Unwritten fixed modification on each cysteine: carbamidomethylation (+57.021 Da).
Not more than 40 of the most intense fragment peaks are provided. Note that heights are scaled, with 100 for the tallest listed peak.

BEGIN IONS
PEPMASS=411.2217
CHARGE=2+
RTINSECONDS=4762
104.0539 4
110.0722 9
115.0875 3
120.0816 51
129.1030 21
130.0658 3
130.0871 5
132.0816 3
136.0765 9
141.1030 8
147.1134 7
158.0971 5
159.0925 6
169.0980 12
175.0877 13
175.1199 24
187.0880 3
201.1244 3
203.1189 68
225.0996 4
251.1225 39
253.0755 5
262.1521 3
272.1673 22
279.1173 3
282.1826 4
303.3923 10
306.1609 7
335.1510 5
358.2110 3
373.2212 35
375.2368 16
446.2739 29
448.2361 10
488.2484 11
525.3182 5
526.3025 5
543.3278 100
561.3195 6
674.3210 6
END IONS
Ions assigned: 175.1199 = y1 +R; 262.1521 = y2 +S; 375.2368 = y3 +L; 446.2739 = y4 +A; 543.3278 = y5 +P; 272.1673 = y5^2; 279.1173 = b2 +FM; 358.2110 = y3-NH3; 525.3182 = y5-H2O; 526.3025 = y5-NH3; 251.1225 = a2; 141.1030 = internal PA-CO; 169.0980 = internal PA; 201.1244 = internal LS; 282.1826 = internal PAL; 104.0539 = immonium M; 120.0816 = immonium F
Proposed peptide: FMPALSR 98%
Molecular formula: C37H60N10O9S
Calculated monoisotopic mass: 820.4265 Da
Matched intensity: 56%
Bond coverage: 5 of 6
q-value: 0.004
Organism: Drosophila melanogaster

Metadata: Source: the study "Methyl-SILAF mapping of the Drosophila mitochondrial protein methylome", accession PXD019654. Material from Drosophila melanogaster was analysed. Proteins were digested with trypsin. Dissociation method: HCD.